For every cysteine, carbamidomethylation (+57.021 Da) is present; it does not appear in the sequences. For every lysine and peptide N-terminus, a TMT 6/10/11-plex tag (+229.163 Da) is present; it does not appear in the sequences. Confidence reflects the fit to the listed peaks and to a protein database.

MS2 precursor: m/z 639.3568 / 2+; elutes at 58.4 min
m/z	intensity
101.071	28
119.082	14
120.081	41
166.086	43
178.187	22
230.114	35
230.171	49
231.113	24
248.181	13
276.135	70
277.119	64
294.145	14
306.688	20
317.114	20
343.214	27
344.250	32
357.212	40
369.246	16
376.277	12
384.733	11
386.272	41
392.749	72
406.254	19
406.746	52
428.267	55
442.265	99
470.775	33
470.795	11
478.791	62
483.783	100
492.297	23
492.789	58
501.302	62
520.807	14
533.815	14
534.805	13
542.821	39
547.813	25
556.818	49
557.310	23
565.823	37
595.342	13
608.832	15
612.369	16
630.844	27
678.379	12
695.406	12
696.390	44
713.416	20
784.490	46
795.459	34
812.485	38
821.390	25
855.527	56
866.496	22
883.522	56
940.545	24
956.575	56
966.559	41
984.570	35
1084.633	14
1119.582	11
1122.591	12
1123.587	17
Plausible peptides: {"RPETVATQF": 0.99}
Mods: only the fixed ones | Molecular formula: C54[13C]4H93N14[15N]O17 | Calculated monoisotopic mass: 1276.6978 Da | Error: +0.9 ppm | Matched intensity: 62% | Cleavages seen: 7 of 8 | Protein: Unconventional myosin-Ic (MYO1C, O00159) | Residues: 596-604 | Organism: Homo sapiens | Cleavage: one end was not made by the enzyme | Residues the ladder does not order: P2-E3
Annotation: 101.07: imm(Q), 120.08: imm(F), 166.09: y1, 230.11: int TQ, 230.17: tag ion, 276.14: y2-H2O, 277.12: y2-NH3, 294.15: y2, 357.21: b4++, 386.27: b1, 406.75: b5++, 442.27: b6++, 483.78: b7-H2O++, 492.79: b7++, 547.81: b8-H2O++, 556.82: b8++, 595.34: b3-NH3, 612.37: b3, 630.84: p-NH3++, 695.41: b4-H2O, 696.39: b4-NH3, 713.42: b4, 784.49: a5, 795.46: b5-NH3, 812.49: b5, 855.53: a6, 866.50: b6-NH3, 883.52: b6, 956.58: a7, 966.56: b7-H2O, 984.57: b7

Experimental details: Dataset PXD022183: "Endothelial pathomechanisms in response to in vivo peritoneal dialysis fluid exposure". Source organism: Homo sapiens. Enzyme used for proteolysis: trypsin. Setup: Q Exactive, HCD.